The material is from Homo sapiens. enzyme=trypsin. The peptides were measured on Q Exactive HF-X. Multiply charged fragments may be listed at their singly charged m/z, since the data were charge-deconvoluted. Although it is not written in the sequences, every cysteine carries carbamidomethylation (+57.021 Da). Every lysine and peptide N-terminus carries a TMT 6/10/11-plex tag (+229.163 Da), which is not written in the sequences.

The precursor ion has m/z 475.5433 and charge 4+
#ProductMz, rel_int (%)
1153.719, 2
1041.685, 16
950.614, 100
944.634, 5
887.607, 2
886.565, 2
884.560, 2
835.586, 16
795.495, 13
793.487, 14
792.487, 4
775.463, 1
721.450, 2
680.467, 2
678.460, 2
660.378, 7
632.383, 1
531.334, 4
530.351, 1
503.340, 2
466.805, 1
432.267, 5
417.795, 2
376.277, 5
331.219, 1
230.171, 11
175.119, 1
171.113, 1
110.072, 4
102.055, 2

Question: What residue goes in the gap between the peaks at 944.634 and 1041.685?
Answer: They sit 97.051 apart, and that matches proline (P) (residue mass 97.053).

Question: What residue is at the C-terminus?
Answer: The residue is lysine (K).

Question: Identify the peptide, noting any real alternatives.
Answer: TTVEPTPGKGPK
P(correct): 0.99

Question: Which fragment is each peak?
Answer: 376.277 is y1, 530.351 is y3, 887.607 is y4, 944.634 is y5, 1041.685 is y6, 331.219 is b1, 432.267 is b2, 531.334 is b3, 660.378 is b4, 503.340 is a3, 632.383 is a4, 102.055 is imm. E, 230.171 is intact tag